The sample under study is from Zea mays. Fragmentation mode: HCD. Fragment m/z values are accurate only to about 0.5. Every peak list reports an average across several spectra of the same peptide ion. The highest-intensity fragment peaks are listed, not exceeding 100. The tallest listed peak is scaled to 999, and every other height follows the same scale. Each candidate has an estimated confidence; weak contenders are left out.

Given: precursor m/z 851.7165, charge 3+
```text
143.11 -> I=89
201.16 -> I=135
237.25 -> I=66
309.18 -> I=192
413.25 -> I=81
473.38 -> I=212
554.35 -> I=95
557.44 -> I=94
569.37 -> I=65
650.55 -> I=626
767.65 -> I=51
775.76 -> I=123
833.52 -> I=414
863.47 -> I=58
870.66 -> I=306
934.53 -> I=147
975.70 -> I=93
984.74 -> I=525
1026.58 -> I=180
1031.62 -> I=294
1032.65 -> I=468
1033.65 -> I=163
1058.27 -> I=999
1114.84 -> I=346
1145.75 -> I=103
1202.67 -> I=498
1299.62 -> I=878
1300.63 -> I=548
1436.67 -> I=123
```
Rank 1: NNPLFDISTDHPPTYYEDMQR (0.90)
Modified residues: none
Elemental formula: C112H161N29O38S
Calculated mass: 2552.1278 Da
Intensity explained: 69%
Stretches of unproven order: N1-P3, D6-I7, S8-D10, P13-R21
Peak assignments:
1058.27,y17++
1299.62,y10+
650.55,y10++
1300.63,y10+ 13C
984.74,y16++
1202.67,y9+
1114.84,y18++
870.66,y14++
309.18,b3-NH3+
201.16,a2+
775.76,b14++ or y19+++
1436.67,y11+
975.70,y16-H2O++
569.37,b5-NH3+
767.65,y12-H2O++